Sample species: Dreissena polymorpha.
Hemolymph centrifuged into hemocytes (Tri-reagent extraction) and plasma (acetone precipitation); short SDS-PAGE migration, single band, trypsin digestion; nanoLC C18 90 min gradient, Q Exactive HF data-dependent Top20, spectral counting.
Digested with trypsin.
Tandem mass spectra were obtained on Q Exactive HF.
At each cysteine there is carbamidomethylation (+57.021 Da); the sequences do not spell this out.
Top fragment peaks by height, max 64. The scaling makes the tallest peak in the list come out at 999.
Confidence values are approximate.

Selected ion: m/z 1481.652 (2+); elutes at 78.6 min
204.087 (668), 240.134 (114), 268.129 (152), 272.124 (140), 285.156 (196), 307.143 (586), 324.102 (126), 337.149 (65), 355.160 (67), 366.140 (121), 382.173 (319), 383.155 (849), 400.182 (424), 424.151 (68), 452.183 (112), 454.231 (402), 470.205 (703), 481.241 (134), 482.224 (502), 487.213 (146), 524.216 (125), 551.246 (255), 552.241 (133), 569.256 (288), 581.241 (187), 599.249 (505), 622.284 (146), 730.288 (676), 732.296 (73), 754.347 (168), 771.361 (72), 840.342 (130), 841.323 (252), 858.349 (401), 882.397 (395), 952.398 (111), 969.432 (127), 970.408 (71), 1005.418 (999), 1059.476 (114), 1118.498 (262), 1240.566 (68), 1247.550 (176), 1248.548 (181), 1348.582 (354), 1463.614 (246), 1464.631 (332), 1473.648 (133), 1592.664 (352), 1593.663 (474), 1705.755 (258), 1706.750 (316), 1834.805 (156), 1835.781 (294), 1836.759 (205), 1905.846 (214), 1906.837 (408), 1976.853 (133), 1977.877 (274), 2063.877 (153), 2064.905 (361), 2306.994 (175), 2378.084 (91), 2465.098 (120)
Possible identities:
#1 QGVDVSANQSAAEIEDTEIFQMEYCK (prob. 0.99)
Calculated monoisotopic mass: 2961.3008 Da
Cleavages seen: 19 of 25
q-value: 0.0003
Taxon: Dreissena polymorpha
Residues whose order the peaks leave open: Q1-V3, V5-N8, C25-K26
Annotated peaks:
y2	307.14
y3	470.21
y4	599.25
y5	730.29
y6	858.35
y7	1005.42
y8	1118.50
y9	1247.55
y10	1348.58
y11	1463.61
y12	1592.66
y13	1705.76
y14	1834.81
y15	1905.85
y16	1976.85
y17	2063.88
b3	285.16
b4	400.18
b8	771.36
y4-18	581.24
y6-18	840.34
y6-17	841.32
b3-17	268.13
b4-18	382.17
b4-17	383.16
b5-18	481.24
b5-17	482.22
b6-17	569.26
b8-17	754.35
b9-17	882.40
b10-17	969.43
internal-GVD	272.12
internal-YC	324.10
internal-MEY	424.15
y9 M+1	1248.55
y12 M+1	1593.66
y13 M+1	1706.75
y15 M+1	1906.84